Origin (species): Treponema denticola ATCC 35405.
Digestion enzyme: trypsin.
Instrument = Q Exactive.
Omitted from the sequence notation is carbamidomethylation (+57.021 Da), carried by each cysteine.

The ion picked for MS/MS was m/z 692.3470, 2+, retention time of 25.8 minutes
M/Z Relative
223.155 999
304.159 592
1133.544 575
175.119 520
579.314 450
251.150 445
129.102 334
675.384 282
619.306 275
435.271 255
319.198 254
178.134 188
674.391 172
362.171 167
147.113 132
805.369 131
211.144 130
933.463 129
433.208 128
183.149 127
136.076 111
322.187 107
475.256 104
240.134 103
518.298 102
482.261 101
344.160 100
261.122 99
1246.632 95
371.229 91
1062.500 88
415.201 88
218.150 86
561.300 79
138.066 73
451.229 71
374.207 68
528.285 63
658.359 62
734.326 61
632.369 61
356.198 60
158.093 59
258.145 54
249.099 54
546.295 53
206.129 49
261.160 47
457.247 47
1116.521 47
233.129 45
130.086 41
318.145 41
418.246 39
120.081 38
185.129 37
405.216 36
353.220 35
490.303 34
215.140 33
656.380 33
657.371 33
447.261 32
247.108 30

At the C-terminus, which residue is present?
R (arginine).

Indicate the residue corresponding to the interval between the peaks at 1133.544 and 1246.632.
The residue matching the gap of 113.088 is leucine or isoleucine (L/I), residue mass 113.084.

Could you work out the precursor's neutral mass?
Neutral mass: 1382.679 Da; formula: (m/z − 1.00728) × 2.

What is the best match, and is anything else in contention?
HIAEKADSLDER (99%)

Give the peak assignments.
y1-NH3+ 158.093 | y1+ 175.119 | internal IA 185.129 | a2+ 223.155 | internal EK-H2O 240.134 | b2+ 251.150 | internal EK 258.145 | y2+ 304.159 | b3+ 322.187 | b4+ 451.229 | y5+ 619.306 | y6+ 734.326 | y7+ 805.369 | y8+ 933.463 | y9+ 1062.500 | y10-NH3+ 1116.521 | y10+ 1133.544 | y11+ 1246.632

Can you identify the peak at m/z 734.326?
mz=734.326; ion=y6+; description=the last 6 residues (DSLDER), charge 1+

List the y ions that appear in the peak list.
y1, y2, y5, y6, y7, y8, y9, y10 and y11.